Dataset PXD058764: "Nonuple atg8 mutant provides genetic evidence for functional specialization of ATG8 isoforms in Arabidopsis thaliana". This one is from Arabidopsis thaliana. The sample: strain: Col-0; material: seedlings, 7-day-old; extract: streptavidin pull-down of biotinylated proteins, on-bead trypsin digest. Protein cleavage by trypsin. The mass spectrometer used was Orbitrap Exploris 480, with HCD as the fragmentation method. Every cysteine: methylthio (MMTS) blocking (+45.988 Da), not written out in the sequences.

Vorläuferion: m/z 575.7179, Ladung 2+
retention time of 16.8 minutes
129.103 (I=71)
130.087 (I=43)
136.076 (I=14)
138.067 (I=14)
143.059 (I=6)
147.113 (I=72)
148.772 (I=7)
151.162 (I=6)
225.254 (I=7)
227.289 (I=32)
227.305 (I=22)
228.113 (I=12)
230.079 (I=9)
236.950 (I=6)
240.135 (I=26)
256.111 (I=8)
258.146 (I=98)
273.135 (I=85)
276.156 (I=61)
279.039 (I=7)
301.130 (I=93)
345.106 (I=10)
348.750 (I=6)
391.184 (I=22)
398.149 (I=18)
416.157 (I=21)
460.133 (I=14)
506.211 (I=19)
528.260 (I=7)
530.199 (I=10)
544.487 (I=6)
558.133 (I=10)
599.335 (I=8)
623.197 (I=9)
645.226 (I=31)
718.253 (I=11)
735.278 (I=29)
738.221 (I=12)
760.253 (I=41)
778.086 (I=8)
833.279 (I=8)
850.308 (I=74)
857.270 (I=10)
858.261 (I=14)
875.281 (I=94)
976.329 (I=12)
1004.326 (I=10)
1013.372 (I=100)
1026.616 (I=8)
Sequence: HYDNDDDEK
Probability correct: 99%
Explained intensity: 83%
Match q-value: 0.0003
Observed mass: 1149.421 Da
Matched peaks:
- y8+, 1013.372
- y2-H2O+, 258.146
- b7+, 875.281
- b2+, 301.130
- a2+, 273.135
- y7+, 850.308
- y1+, 147.113
- y1-H2O+, 129.103
- y2+, 276.156
- y1-NH3+, 130.087
- b6+, 760.253
- b5+, 645.226
- y6+, 735.278
- y3+, 391.184
- b3+, 416.157
- y4+, 506.211
- b3-H2O+, 398.149
- immonium Y, 136.076
- b7-NH3+, 858.261
- int(DNDD), 460.133
- a8+, 976.329
- y6-NH3+, 718.253
- b7-H2O+, 857.270
- b4+, 530.199
- b8+, 1004.326
- int(DND), 345.106
- int(DN), 230.079
- y7-NH3+, 833.279